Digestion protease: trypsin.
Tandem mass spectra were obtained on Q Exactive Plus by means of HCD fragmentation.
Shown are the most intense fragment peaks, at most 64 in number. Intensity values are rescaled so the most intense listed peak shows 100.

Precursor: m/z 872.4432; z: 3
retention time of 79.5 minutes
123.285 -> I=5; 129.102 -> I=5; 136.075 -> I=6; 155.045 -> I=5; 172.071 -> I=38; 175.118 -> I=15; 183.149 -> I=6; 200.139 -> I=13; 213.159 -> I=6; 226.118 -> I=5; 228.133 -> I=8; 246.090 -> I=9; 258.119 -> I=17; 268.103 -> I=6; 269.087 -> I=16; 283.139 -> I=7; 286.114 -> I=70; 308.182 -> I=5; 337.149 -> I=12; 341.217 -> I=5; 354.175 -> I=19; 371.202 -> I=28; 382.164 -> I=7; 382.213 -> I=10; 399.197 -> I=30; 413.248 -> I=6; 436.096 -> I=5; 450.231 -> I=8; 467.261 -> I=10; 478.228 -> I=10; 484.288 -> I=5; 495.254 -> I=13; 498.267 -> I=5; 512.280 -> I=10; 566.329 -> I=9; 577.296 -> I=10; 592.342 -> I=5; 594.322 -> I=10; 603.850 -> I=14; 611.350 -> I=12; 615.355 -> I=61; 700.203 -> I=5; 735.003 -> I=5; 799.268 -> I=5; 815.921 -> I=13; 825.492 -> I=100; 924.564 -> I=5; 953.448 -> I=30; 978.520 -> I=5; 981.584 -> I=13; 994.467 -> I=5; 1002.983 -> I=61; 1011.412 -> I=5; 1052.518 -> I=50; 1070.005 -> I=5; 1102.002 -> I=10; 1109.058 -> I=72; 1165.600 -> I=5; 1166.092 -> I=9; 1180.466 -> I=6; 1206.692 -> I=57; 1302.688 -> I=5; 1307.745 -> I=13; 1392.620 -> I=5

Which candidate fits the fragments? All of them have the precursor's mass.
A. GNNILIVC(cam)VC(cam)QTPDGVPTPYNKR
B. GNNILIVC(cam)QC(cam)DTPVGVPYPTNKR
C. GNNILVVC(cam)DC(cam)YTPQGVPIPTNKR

Answer: C

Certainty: confident, 99%
Ions assigned:
175.118	y1
615.355	y5
308.182	y5++
825.492	y7
413.248	y7++
924.564	y8
981.584	y9
1206.692	y11
603.850	y11++
1307.745	y12
815.921	y14++
953.448	y16++
1002.983	y17++
1052.518	y18++
1109.058	y19++
1165.600	y20++
172.071	b2
286.114	b3
399.197	b4
512.280	b5
611.350	b6
994.467	y17-NH3++
155.045	b2-NH3
268.103	b3-H2O
269.087	b3-NH3
495.254	b5-NH3
594.322	b6-NH3
258.119	a3
371.202	a4
484.288	a5
200.139	internal NI-CO
213.159	internal LV
226.118	internal PQ
228.133	internal NI
283.139	internal PQG
341.217	internal NIL
436.096	internal C(cam)DC(cam)
592.342	internal PQGVPI
136.075	immonium Y
1166.092	y20++ isotope